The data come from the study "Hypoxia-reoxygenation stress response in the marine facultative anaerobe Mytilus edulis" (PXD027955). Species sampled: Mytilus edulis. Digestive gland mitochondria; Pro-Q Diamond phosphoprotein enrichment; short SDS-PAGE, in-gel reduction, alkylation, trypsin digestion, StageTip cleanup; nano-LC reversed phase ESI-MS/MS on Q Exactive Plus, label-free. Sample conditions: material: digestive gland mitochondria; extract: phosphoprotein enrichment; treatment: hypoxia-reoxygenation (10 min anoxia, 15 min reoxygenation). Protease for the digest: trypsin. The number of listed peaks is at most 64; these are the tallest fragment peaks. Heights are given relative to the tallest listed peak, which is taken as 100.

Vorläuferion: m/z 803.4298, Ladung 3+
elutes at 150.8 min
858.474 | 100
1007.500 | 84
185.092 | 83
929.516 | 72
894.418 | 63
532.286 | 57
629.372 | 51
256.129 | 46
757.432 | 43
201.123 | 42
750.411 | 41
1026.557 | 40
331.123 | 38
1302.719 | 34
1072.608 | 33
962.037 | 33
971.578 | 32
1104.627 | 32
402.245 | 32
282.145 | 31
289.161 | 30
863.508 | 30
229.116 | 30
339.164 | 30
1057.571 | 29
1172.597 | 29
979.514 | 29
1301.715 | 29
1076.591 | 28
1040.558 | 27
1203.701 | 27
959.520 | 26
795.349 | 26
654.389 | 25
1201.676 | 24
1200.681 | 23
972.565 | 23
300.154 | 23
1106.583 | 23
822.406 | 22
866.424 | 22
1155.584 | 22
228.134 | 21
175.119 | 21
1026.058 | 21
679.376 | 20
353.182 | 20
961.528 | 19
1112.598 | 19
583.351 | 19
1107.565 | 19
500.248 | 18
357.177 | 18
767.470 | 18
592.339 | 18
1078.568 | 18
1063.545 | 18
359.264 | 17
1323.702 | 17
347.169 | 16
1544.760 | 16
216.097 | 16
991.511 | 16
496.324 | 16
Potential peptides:
- SLDNVHGVLQFTAYIASFINAK (90%)
Chemical formula: C111H170N28O32
Explained intensity: 15%
Cleavages seen: 8 of 21
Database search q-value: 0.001
Protein: Microtubule-associated protein futsch,Electromotor neuron-associated protein 2 (MEDL_48354, A0A8S3TQ29)
Protein's organism: Mytilus edulis
Neutral mass: 2407.268 Da
Assigned peaks: 201.123 = b2, 532.286 = b10^2+, 592.339 = y5, 679.376 = y6, 750.411 = y7, 822.406 = b8, 863.508 = y8, 1026.557 = y9, 1063.545 = b10
Likely co-fragmented peptide: EVAAFAQFGSDLDQATQNLLNR, 3+, precursor 803.40. Ions: 175.119 = y1, 229.116 = b2, 289.161 = y2, 300.154 = b3, 402.245 = y3, 629.372 = y5, 757.432 = y6, 858.474 = y7, 929.516 = y8, 1057.571 = y9, 1172.597 = y10, 1544.760 = y14